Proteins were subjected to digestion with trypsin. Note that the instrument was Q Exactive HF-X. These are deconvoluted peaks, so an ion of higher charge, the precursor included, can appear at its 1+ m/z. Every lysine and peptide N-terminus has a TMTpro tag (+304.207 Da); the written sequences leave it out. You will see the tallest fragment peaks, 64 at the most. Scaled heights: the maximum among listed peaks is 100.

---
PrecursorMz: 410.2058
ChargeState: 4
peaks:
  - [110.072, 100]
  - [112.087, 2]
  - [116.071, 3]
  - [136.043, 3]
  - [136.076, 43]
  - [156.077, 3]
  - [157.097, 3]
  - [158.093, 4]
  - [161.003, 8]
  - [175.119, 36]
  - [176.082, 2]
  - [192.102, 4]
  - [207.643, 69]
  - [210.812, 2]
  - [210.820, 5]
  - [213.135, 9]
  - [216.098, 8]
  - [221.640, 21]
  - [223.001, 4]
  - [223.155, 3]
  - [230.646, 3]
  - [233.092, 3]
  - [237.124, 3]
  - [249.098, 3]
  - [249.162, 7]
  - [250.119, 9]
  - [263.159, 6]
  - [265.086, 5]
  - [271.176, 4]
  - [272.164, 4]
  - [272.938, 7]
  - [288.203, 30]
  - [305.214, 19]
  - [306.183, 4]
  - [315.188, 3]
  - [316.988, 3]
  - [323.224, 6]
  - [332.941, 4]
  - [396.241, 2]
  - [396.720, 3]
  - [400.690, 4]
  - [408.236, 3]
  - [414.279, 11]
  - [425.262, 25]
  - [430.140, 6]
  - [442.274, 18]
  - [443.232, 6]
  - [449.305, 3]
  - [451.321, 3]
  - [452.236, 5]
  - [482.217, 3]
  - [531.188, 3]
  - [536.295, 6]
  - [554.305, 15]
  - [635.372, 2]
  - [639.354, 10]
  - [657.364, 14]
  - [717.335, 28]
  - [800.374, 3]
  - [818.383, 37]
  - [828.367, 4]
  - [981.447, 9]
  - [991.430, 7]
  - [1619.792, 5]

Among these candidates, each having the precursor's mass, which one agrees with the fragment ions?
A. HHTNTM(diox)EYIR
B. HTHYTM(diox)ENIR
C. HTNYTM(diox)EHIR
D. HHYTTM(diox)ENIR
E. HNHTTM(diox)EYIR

Candidate C.

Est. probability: 90%
Explained peaks:
ion	m/z
immonium H	110.07
immonium R-NH3	112.09
immonium Y	136.08
y1-NH3	158.09
y1	175.12
y3 2+	213.14
internal TN	216.10
b1 2+	221.64
b2-H2O 2+	263.16
internal TM(diox)	265.09
y2-NH3	271.18
b2 2+	272.16
y2	288.20
intact tag	305.21
y6-H2O 2+	400.69
y3-NH3	408.24
a1	414.28
y3	425.26
internal M(diox)EH	430.14
b1	442.27
b5-H2O 2+	452.24
y7-H2O 2+	482.22
internal TM(diox)EH	531.19
y4-H2O	536.30
y4	554.31
b3-H2O	639.35
b3	657.36
y5	717.34
y6-H2O	800.37
y6	818.38
y7	981.45